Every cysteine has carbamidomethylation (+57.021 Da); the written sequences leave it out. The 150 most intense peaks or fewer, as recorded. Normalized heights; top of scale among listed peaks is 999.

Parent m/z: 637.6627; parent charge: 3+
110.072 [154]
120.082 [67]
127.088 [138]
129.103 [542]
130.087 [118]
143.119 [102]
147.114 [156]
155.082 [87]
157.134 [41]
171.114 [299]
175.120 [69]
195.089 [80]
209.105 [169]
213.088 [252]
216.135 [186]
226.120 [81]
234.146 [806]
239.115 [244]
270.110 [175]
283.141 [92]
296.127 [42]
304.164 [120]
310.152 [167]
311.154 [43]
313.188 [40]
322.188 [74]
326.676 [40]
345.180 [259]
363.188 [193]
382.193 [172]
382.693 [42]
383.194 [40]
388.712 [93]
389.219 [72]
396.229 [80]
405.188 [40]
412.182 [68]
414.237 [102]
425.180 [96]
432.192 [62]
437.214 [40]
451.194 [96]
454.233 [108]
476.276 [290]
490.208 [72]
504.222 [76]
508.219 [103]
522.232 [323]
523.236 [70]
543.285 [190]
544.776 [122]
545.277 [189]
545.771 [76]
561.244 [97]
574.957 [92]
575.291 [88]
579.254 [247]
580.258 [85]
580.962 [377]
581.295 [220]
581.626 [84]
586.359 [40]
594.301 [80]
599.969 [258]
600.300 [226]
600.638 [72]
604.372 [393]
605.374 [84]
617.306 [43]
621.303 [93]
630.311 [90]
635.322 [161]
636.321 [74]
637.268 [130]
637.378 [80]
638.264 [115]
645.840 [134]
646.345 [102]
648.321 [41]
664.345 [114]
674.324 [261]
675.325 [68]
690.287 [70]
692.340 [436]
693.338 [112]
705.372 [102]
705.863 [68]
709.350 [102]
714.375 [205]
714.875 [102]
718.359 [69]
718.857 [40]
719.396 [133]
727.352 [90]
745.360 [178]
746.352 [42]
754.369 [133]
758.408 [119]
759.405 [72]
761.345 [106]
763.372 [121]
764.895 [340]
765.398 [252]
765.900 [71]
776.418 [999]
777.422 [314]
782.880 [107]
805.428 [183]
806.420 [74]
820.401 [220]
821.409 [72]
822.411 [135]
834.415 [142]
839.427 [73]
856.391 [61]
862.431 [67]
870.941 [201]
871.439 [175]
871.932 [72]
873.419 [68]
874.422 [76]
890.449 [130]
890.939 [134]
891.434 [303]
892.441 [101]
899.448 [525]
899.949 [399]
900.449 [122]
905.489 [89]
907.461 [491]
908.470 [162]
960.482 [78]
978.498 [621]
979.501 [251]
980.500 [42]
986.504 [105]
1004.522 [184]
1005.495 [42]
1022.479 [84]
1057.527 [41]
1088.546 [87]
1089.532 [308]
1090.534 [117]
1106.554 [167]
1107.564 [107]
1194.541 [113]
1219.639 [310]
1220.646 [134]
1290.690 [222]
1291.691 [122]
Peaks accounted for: 147.114 -> y1; 234.146 -> y2; 363.188 -> y3; 476.276 -> y4; 604.372 -> y5; 719.396 -> y6; 776.418 -> y7; 388.712 -> y7++; 907.461 -> y8; 454.233 -> y8++; 978.498 -> y9; 1106.554 -> y10; 1219.639 -> y11; 1290.690 -> y12; 645.840 -> y12++; 714.375 -> y13++; 764.895 -> y14++; 822.411 -> y15++; 870.941 -> y16++; 580.962 -> y16+++; 899.448 -> y17++; 599.969 -> y17+++; 171.114 -> b2; 621.303 -> b6; 692.340 -> b7; 805.428 -> b8; 1004.522 -> b10; 718.359 -> b14++; 839.427 -> b16++; 129.103 -> y1-H2O; 130.087 -> y1-NH3; 216.135 -> y2-H2O; 345.180 -> y3-H2O; 586.359 -> y5-H2O; 758.408 -> y7-H2O; 960.482 -> y9-H2O; 1088.546 -> y10-H2O; 1089.532 -> y10-NH3; 544.776 -> y10-H2O++; 705.372 -> y13-H2O++; 705.863 -> y13-NH3++; 862.431 -> y16-NH3++; 890.449 -> y17-H2O++; 890.939 -> y17-NH3++; 674.324 -> b7-H2O; 986.504 -> b10-H2O; 709.350 -> b14-H2O++; 874.422 -> b17-NH3++; 143.119 -> a2; 664.345 -> a7; 127.088 -> GP-CO internal; 155.082 -> GP internal; 209.105 -> HA internal; 213.088 -> PD internal; 239.115 -> TH internal; 270.110 -> GPD internal; 310.152 -> THA internal; 313.188 -> AIQ internal; 322.188 -> HAI internal; 414.237 -> GDKI internal; 425.180 -> DTHA internal; 432.192 -> MGDK internal; 451.194 -> PDTH internal; 522.232 -> PDTHA internal; 635.322 -> PDTHAI internal; 110.072 -> immonium H; 311.154 -> THA internal iso1; 523.236 -> PDTHA internal iso1; 581.295 -> y16+++ iso1; 581.626 -> y16+++ iso2; 600.300 -> y17+++ iso1; 600.638 -> y17+++ iso2; 605.374 -> y5 iso1; 636.321 -> PDTHAI internal iso1; 646.345 -> y12++ iso1; 675.325 -> b7-H2O iso1; 693.338 -> b7 iso1; 714.875 -> y13++ iso1; 718.857 -> b14++ iso1; 759.405 -> y7-H2O iso1; 765.398 -> y14++ iso1; 765.900 -> y14++ iso2; 777.422 -> y7 iso1; 871.439 -> y16++ iso1; 899.949 -> y17++ iso1; 900.449 -> y17++ iso2; 908.470 -> y8 iso1; 979.501 -> y9 iso1; 980.500 -> y9 iso2; 1090.534 -> y10-NH3 iso1; 1107.564 -> y10 iso1; 1220.646 -> y11 iso1; 1291.691 -> y12 iso1
Ranked matches:
- IGPDTHAIQAMGDKIESK (0.99)
Chemical formula: C81H135N23O28S | Cleavages seen: 17 of 17 | Neutral mass: 1909.966 Da

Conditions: Material from Homo sapiens was analysed. The spectra were recorded with HCD fragmentation.